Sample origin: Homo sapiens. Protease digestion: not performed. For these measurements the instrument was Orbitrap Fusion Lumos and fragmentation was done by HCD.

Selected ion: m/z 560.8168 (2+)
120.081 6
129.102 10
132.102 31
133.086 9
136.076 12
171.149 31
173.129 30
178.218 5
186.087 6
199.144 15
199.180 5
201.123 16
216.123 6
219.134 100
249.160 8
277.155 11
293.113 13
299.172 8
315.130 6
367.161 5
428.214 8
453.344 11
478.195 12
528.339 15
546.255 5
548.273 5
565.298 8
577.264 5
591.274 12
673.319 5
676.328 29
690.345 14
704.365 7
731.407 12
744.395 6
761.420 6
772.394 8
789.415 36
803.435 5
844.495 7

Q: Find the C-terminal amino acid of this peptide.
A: Leucine or isoleucine (L/I).

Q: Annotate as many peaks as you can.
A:
mz,ion
132.102,y1
219.134,y2
199.144,b2
548.273,b5
676.328,b6
789.415,b7
201.123,y2-H2O
772.394,b7-NH3
171.149,a2
761.420,a7
186.087,internal GQ
293.113,internal YE
299.172,internal GQL
315.130,internal EGQ
428.214,internal EGQL
478.195,internal YEGQ
136.076,imm(Y)

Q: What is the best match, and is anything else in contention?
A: VVYEGQLISI
Reliability: almost certain

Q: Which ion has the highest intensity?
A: Peak at m/z 219.134, assigned y2: the last 2 residues (SI), charge 1+.

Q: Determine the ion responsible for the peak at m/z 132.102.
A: m/z: 132.102 | Ion: y1 | Description: the last residue (I), charge 1+